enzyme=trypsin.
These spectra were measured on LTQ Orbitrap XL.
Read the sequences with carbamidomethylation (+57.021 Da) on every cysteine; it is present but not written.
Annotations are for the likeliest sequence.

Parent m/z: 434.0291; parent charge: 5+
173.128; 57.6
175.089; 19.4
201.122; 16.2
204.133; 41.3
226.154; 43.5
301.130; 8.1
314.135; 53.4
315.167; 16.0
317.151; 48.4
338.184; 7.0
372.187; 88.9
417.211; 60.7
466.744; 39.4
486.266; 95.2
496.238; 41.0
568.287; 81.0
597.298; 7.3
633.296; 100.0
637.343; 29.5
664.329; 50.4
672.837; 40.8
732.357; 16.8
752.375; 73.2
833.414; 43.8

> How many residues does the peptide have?
The peptide is 20 residues long.

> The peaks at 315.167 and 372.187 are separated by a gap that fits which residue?
It works out to 57.020, which fits glycine (G) (residue mass 57.021).

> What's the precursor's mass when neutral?
2165.109 Da, i.e. (m/z − 1.00728) × 5.

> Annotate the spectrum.
204.13 = y2 +GK, 496.24 = y4 +YE, 633.30 = y5 +H, 317.15 = y5(2+), 732.36 = y6 +V, 833.41 = y7 +T, 417.21 = y7(2+), 466.74 = y8(2+) +V, 672.84 = y12(2+), 315.17 = b3 +KAD, 372.19 = b4 +G, 597.30 = b6 +PQ, 568.29 = b11(2+), 664.33 = y12-17(2+), 173.13 = int VT-28, 201.12 = int VT, 226.15 = int PK, 301.13 = int HY, 314.14 = int PTD

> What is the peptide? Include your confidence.
- KADGPQPKPTDVVTVHYEGK (99%)

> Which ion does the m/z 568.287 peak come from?
The signal at m/z 568.287 corresponds to b11(2+), namely the first 11 residues (KADGPQPKPTD), charge 2+.

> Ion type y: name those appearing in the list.
y2, y4, y5, y6, y7, y8 and y12.

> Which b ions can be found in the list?
b3, b4, b6 and b11.